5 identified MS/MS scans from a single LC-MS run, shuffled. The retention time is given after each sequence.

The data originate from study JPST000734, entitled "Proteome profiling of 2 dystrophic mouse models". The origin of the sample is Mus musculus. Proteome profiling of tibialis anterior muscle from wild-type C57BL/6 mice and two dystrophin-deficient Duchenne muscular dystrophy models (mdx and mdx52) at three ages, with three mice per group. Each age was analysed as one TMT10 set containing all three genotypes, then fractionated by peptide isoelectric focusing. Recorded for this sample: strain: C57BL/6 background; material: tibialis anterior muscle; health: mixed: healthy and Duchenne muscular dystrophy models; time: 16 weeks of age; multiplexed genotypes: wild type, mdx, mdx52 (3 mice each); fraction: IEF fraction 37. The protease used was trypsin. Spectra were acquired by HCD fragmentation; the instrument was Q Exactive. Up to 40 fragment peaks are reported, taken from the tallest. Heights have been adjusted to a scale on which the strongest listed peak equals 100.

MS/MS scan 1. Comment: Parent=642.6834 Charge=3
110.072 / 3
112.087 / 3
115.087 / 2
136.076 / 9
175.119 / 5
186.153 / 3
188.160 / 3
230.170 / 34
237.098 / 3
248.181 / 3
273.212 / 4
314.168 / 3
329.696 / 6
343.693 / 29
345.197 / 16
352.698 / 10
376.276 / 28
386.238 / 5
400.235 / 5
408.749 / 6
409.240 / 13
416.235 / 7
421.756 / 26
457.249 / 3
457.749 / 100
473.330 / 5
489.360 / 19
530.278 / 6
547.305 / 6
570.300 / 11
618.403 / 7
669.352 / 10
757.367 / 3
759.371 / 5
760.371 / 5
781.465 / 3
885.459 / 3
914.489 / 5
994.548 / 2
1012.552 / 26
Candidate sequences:
#1 [+229.1629]-DANRLN[+0.9840]SGSYELK[+229.1629]	99%
Interpreted peaks:
376.276: y1 +K[+229.1629]
489.360: y2 +L
618.403: y3 +E
781.465: y4 +Y
1012.552: y7 +SGS
345.197: b1 +[+229.1629]-D
416.235: b2 +A
530.278: b3 +N
343.693: b4++ +R
400.235: b5++ +L
914.489: b6 +N[+0.9840]
457.749: b6++
994.548: y7-H2O
669.352: b4-NH3
112.087: imm(R-NH3)
136.076: imm(Y)
230.170: tag ion
RT: 35.0 min

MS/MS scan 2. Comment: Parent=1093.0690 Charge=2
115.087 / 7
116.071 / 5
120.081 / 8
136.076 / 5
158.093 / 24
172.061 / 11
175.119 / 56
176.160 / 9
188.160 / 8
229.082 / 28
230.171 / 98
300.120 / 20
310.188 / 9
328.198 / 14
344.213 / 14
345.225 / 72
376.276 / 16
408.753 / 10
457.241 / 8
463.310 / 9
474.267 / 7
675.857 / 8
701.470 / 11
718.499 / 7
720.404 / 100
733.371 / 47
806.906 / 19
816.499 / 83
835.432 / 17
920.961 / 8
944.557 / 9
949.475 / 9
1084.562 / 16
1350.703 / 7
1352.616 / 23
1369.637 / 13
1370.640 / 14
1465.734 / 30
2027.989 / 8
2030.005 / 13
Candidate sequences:
#1 [+229.1629]-NK[+229.1629]DQGGYEDFVEGLR	99%
Interpreted peaks:
175.119: y1 +R
345.225: y3 +GL
474.267: y4 +E
720.404: y6 +FV
835.432: y7 +D
1369.637: y12
344.213: b1 +[+229.1629]-N
701.470: b2 +K[+229.1629]
816.499: b3 +D
944.557: b4 +Q
1350.703: b8
675.857: b8++
1465.734: b9 +D
733.371: b9++
806.906: b10++ +F
920.961: b12++ +VE
949.475: b13++ +G
158.093: y1-NH3
328.198: y3-NH3
457.241: y4-NH3
1352.616: y12-NH3
1084.562: parent-NH3++
120.081: imm(F)
136.076: imm(Y)
230.171: tag ion
1370.640: y12 isotope
RT: 44.5 min

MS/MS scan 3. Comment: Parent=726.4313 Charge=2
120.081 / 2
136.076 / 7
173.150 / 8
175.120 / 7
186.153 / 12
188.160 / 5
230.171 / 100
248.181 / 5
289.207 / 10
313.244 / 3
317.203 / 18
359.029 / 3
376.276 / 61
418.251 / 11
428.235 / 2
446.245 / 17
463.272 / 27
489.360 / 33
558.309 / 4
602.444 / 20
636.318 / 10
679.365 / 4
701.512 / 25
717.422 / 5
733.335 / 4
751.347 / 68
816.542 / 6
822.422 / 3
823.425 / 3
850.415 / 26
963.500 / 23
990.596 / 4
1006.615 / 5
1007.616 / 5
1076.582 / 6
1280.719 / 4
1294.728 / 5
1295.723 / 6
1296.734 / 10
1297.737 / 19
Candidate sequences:
#1 [+229.1629]-SEW[+3.9949]DVLLK[+229.1629]	90%
Interpreted peaks:
376.276: y1 +K[+229.1629]
489.360: y2 +L
602.444: y3 +L
701.512: y4 +V
816.542: y5 +D
1006.615: y6 +W[+3.9949]
317.203: b1 +[+229.1629]-S
446.245: b2 +E
636.318: b3 +W[+3.9949]
751.347: b4 +D
850.415: b5 +V
963.500: b6 +L
1076.582: b7 +L
428.235: b2-H2O
733.335: b4-H2O
289.207: a1
418.251: a2
822.422: a5
717.422: parent-H2O++
230.171: tag ion
823.425: a5 isotope
1007.616: y6 isotope
RT: 53.1 min

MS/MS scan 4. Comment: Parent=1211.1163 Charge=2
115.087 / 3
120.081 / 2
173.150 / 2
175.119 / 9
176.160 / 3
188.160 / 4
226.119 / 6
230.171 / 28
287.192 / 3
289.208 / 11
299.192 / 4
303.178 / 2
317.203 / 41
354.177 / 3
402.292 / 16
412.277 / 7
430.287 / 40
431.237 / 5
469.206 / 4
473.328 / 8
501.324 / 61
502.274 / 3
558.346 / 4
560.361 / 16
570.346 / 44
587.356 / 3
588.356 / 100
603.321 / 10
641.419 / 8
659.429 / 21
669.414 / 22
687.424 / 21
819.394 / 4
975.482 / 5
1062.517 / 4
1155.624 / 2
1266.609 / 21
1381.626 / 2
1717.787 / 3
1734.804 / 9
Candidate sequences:
#1 [+229.1629]-SLASVPQQN[+0.9840]GFSGVSETAGAQR	98%
Interpreted peaks:
175.119: y1 +R
303.178: y2 +Q
431.237: y4 +GA
502.274: y5 +A
603.321: y6 +T
819.394: y8 +SE
975.482: y10 +GV
1062.517: y11 +S
1266.609: y13 +GF
1381.626: y14 +N[+0.9840]
1734.804: y17 +PQQ
317.203: b1 +[+229.1629]-S
430.287: b2 +L
501.324: b3 +A
588.356: b4 +S
687.424: b5 +V
1155.624: b9
1717.787: y17-NH3
412.277: b2-H2O
570.346: b4-H2O
669.414: b5-H2O
289.208: a1
402.292: a2
473.328: a3
560.361: a4
659.429: a5
226.119: internal PQ
354.177: internal PQQ
469.206: internal PQQN[+0.9840]
120.081: imm(F)
230.171: tag ion
RT: 44.4 min

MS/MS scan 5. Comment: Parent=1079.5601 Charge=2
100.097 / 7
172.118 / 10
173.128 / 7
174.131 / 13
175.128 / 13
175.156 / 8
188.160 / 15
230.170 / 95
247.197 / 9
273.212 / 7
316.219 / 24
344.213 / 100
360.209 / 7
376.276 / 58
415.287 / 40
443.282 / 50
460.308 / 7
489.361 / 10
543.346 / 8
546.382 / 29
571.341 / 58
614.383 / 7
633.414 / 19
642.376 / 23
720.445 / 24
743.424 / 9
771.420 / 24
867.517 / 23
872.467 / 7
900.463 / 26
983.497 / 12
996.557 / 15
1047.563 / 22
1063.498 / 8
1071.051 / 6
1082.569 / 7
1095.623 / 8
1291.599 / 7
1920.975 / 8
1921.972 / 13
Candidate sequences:
#1 [+229.1629]-NVQAEEM[+31.9898]VEFSSGLK[+229.1629]	90%
Interpreted peaks:
376.276: y1 +K[+229.1629]
489.361: y2 +L
546.382: y3 +G
633.414: y4 +S
720.445: y5 +S
867.517: y6 +F
996.557: y7 +E
1095.623: y8 +V
344.213: b1 +[+229.1629]-N
443.282: b2 +V
571.341: b3 +Q
642.376: b4 +A
771.420: b5 +E
900.463: b6 +E
1063.498: b7 +M[+31.9898]
1291.599: b9 +VE
316.219: a1
415.287: a2
543.346: a3
614.383: a4
743.424: a5
872.467: a6
1071.051: parent-NH3++
230.170: tag ion
RT: 49.0 min